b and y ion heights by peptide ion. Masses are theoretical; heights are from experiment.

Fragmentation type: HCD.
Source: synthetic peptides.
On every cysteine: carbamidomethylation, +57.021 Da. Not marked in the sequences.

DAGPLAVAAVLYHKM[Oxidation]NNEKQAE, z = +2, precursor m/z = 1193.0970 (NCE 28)
148.060 [4] [y1]
341.146 [12] [b4]
347.156 [11] [y3]
454.230 [27] [b5]
475.251 [55] [y4]
525.267 [92] [b6]
604.294 [20] [y5]
624.335 [70] [b7]
695.372 [48] [b8]
718.337 [14] [y6]
766.409 [61] [b9]
832.380 [18] [y7]
865.478 [58] [b10]
881.433 [22] [y15++]
930.967 [17] [y16++]
955.975 [15] [b18++]
966.486 [22] [y17++]
978.562 [27] [b11]
979.415 [21] [y8]
1020.023 [76] [b19++]
1071.554 [21] [y19++]
1084.052 [78] [b20++]
1100.065 [28] [y20++]
1107.510 [32] [y9]
1119.570 [100] [b21++]
1135.583 [81] [y21++]
1141.625 [17] [b12]
1244.569 [33] [y10]
1278.684 [13] [b13]
1406.779 [7] [b14]
1407.632 [18] [y11]
1520.716 [7] [y12]

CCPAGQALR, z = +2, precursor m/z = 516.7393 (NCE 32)
175.119 [5] [y1]
288.203 [1] [y2]
321.069 [15] [b2]
356.709 [12] [y7++]
359.240 [1] [y3]
418.121 [1] [b3]
436.724 [3] [y8++]
487.299 [1] [y4]
544.320 [10] [y5]
615.357 [8] [y6]
712.410 [100] [y7]
872.441 [1] [y8]

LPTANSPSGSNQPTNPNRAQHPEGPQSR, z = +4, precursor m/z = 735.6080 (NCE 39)
175.119 [12] [y1]
211.144 [12] [b2]
262.151 [4] [y2]
312.192 [6] [b3]
383.229 [5] [b4]
385.693 [18] [y7++]
454.223 [5] [y8++]
487.262 [5] [y4]
497.272 [4] [b5]
544.284 [44] [y5]
584.304 [10] [b6]
595.963 [4] [y16+++]
631.821 [2] [y11++]
673.326 [14] [y6]
724.681 [2] [y20+++]
737.369 [34] [y13++]
768.389 [3] [b8]
770.379 [50] [y7]
786.043 [7] [y22+++]
794.390 [14] [y14++]
844.914 [18] [y15++]
893.427 [100] [b26+++]
893.441 [100] [y16++]
907.438 [9] [y8]
912.442 [4] [b10]
957.470 [7] [y17++]
1014.491 [5] [y18++]
1026.485 [3] [b11]
1058.007 [3] [y19++]
1086.518 [6] [y20++]
1106.534 [4] [y10]
1130.034 [9] [y21++]
1178.561 [9] [y22++]

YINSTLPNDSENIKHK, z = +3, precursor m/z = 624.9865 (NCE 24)
147.113 [2] [y1]
277.155 [22] [b2]
284.172 [3] [y2]
391.198 [5] [b3]
412.267 [2] [y3]
428.238 [1] [y7++]
478.230 [1] [b4]
542.773 [1] [y9++]
579.277 [1] [b5]
591.299 [27] [y10++]
639.394 [1] [y5]
647.841 [12] [y11++]
692.361 [1] [b6]
698.365 [12] [y12++]
741.881 [18] [y13++]
768.436 [1] [y6]
798.902 [100] [y14++]
855.444 [7] [y15++]
855.468 [7] [y7]
970.495 [1] [y8]
1018.484 [1] [b9]
1084.538 [1] [y9]
1181.591 [11] [y10]
1294.675 [1] [y11]

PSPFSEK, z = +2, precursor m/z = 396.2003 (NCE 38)
147.113 [55] [y1]
185.092 [59] [b2]
276.155 [23] [y2]
304.158 [22] [y5++]
363.187 [100] [y3]
510.256 [51] [y4]
607.309 [57] [y5]
694.341 [26] [y6]

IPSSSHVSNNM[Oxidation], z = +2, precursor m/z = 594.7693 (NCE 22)
166.053 [30] [y1]
211.144 [8] [b2]
280.096 [12] [y2]
394.139 [6] [y3]
481.171 [12] [y4]
512.246 [12] [b10++]
538.227 [100] [y10++]
580.240 [7] [y5]
708.367 [18] [b7]
795.400 [7] [b8]
804.331 [4] [y7]
909.442 [8] [b9]
978.395 [15] [y9]
1023.485 [19] [b10]
1075.447 [6] [y10]

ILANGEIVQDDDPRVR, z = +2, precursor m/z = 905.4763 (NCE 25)
175.119 [3] [y1]
227.175 [2] [b2]
274.187 [1] [y2]
298.213 [1] [b3]
412.255 [1] [b4]
469.277 [1] [b5]
527.341 [100] [y4]
550.278 [1] [y9++]
598.320 [5] [b6]
606.820 [2] [y10++]
642.368 [12] [y5]
699.852 [1] [y12++]
711.404 [5] [b7]
756.874 [2] [y13++]
757.395 [7] [y6]
792.392 [2] [y14++]
810.472 [5] [b8]
848.934 [1] [y15++]
872.422 [1] [y7]
938.531 [3] [b9]
1000.481 [1] [y8]
1053.557 [4] [b10]
1099.549 [1] [y9]
1168.584 [6] [b11]
1212.633 [1] [y10]
1283.611 [31] [b12]
1341.676 [1] [y11]
1635.834 [1] [b15]

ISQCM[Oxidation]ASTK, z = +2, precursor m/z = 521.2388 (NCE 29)
147.113 [15] [y1]
201.123 [26] [b2]
248.160 [8] [y2]
335.193 [16] [y3]
406.230 [10] [y4]
421.181 [33] [y7++]
464.697 [35] [y8++]
553.265 [15] [y5]
713.296 [59] [y6]
841.354 [44] [y7]
928.386 [100] [y8]

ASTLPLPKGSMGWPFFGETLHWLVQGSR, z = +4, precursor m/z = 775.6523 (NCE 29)
159.076 [5] [b2]
175.119 [4] [y1]
260.124 [16] [b3]
319.172 [5] [y3]
373.208 [12] [b4]
447.231 [7] [y4]
470.261 [1] [b5]
491.764 [7] [y8++]
546.299 [7] [y5]
548.307 [2] [y9++]
591.974 [54] [y15+++]
598.830 [3] [y10++]
654.000 [2] [y16+++]
659.383 [10] [y6]
663.352 [3] [y11++]
663.847 [3] [b13++]
691.862 [17] [y12++]
712.374 [4] [b14++]
765.397 [33] [y13++]
807.404 [2] [y21+++]
838.931 [18] [y14++]
839.755 [42] [y22+++]
845.463 [16] [y7]
877.449 [4] [y23+++]
887.457 [77] [y15++]
887.953 [100] [b17++]
909.800 [51] [y24+++]
947.495 [5] [y25+++]
980.497 [3] [y16++]
982.522 [11] [y8]
1009.008 [4] [y17++]
1095.606 [3] [y9]
1140.608 [7] [b12]
1146.555 [6] [y20++]
1259.128 [4] [y22++]
1326.688 [6] [b13]
1382.718 [2] [y12]

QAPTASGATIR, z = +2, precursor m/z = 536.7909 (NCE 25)
175.119 [2] [y1]
200.103 [19] [b2]
288.203 [1] [y2]
297.156 [1] [b3]
302.674 [1] [y6++]
338.193 [1] [y7++]
388.717 [1] [y8++]
389.251 [2] [y3]
398.203 [1] [b4]
437.243 [100] [y9++]
460.288 [1] [y4]
469.241 [1] [b5]
472.762 [3] [y10++]
517.309 [11] [y5]
556.273 [1] [b6]
604.341 [18] [y6]
613.294 [1] [b7]
675.378 [7] [y7]
684.331 [1] [b8]
776.426 [4] [y8]
873.479 [33] [y9]
944.516 [1] [y10]

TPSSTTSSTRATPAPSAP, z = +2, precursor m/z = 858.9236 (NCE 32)
116.071 [48] [y1]
187.108 [40] [y2]
199.108 [41] [b2]
274.140 [9] [y3]
286.140 [18] [b3]
371.193 [91] [y4]
373.172 [12] [b4]
442.230 [8] [y5]
474.219 [11] [b5]
539.262 [19] [b11++]
539.282 [19] [y6]
589.786 [15] [b12++]
638.312 [8] [b13++]
673.831 [42] [b14++]
722.357 [7] [b15++]
765.873 [44] [b16++]
801.392 [34] [b17++]
808.400 [8] [y17++]
968.516 [9] [y10]
1055.548 [15] [y11]
1077.517 [16] [b11]
1142.580 [30] [y12]
1178.565 [60] [b12]
1243.628 [53] [y13]
1344.675 [27] [y14]
1346.655 [100] [b14]
1431.707 [16] [y15]
1518.740 [16] [y16]
1530.740 [10] [b16]
1601.777 [8] [b17]